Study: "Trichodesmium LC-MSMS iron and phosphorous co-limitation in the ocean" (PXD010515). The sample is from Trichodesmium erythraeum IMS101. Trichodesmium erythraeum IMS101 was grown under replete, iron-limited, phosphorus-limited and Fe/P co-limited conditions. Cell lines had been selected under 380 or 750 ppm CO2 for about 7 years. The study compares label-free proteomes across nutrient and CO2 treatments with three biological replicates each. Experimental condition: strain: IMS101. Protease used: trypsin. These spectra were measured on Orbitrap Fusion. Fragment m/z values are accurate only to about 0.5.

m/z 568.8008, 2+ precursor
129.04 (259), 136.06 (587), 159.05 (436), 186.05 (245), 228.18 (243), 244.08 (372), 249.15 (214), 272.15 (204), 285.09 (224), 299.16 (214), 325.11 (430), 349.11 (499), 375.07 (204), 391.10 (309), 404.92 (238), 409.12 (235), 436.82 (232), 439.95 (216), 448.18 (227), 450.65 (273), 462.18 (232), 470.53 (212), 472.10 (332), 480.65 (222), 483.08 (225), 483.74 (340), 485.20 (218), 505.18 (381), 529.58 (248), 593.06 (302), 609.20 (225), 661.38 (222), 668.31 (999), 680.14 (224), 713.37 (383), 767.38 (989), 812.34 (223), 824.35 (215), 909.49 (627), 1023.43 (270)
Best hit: INAAVYGVSDK, near certain
PTMs: none
Theoretical neutral mass: 1135.5873 Da
Error: -0.3 ppm
Cleavages seen: 8 of 10
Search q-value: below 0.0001
Protein: ABC transporter related (Tery_3407, Q10Z16)
Protein positions: 121-131
Taxon: Trichodesmium erythraeum
Precursor neutral mass: 1135.587 Da
Residues whose order the peaks leave open: S9-K11
Annotation: 349.11 y3+ | 448.18 y4+ | 505.18 y5+ | 668.31 y6+ | 767.38 y7+ | 909.49 y9+ | 1023.43 y10+ | 228.18 b2+ | 299.16 b3+ | 129.04 y1-H2O+ | 661.38 a7+ | 244.08 y2-H2O+ or y5-H2O++ | 136.06 immonium Y